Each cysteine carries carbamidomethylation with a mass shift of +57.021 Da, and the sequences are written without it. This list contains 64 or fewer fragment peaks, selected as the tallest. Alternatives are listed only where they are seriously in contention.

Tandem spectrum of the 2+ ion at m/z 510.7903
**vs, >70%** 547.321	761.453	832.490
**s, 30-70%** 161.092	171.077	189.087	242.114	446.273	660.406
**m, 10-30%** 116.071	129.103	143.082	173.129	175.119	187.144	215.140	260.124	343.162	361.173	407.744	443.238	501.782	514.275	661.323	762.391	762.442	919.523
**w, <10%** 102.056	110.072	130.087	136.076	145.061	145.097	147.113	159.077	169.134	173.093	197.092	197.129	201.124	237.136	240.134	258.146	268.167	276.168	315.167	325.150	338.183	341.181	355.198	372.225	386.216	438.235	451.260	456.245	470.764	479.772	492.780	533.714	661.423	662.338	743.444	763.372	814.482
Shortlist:
1. TSATLTGLTR: 0.99
Mods: none; Elemental formula: C42H77N13O16; Theoretical neutral mass: 1019.5611 Da; Precursor error: +4.8 ppm; Explained intensity: 73%; Bonds covered: 8 of 9; Order taken from the database: G7-L8
Fragment annotation:
145.097,int. AT-CO
159.077,int. SA
161.092,a2
171.077,b2-H2O
173.093,int. AT
175.119,y1
187.144,int. TL-CO
189.087,b2
197.129,int. TL-H2O
215.140,int. TL
242.114,b3-H2O
260.124,b3
276.168,y2
343.162,b4-H2O
361.173,b4
372.225,y3-NH3
407.744,y8-H2O²⁺
446.273,y4
451.260,y9-H2O²⁺
456.245,b5-H2O
501.782,precursor-H2O²⁺
547.321,y5
660.406,y6
743.444,y7-H2O
761.453,y7
814.482,y8-H2O
832.490,y8
919.523,y9

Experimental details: Origin (species): Homo sapiens. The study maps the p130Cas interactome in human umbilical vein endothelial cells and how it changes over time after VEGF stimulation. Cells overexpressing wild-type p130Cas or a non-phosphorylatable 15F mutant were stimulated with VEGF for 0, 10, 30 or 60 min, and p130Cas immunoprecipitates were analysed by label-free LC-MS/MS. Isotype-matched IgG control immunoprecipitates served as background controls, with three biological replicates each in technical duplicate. Recorded for this sample: strain: HUVEC; material: endothelial cell lysate immunoprecipitate; treatment: VEGF; time: 30 min; extract: control IP (mouse IgG); method: nanoLC-MS/MS Q Exactive, label-free DDA. Fragmentation was done with HCD.